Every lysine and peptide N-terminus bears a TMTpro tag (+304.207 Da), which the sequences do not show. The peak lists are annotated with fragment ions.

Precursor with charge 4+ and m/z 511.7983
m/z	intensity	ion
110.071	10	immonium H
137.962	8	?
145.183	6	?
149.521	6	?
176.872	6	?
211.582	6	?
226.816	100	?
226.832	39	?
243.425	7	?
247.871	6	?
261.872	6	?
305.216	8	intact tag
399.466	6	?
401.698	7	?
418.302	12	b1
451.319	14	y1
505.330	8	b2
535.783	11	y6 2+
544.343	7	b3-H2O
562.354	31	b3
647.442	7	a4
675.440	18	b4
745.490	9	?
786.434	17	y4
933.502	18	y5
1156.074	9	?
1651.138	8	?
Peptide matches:
- ISGLVTVHFGYDK, confident, 99%
Formula: C83[13C]14H152N18[15N]4O25
Precursor error: -0.4 ppm
Explained intensity: 42%
Bond coverage: 8 of 12
Protein match: Peptidoglycan-associated lipoprotein (pal, Q6MQ51)
Protein's organism: Bdellovibrio bacteriovorus
Precursor neutral mass: 2043.164 Da

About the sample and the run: Sample from Bdellovibrio bacteriovorus HD100. Sample conditions: strain: HD100 and K-12 MG1655; material: cell pellet; genotype: wild type; medium: Ca/HEPES buffer. Proteins were digested with trypsin. Instrument | Orbitrap Fusion Lumos.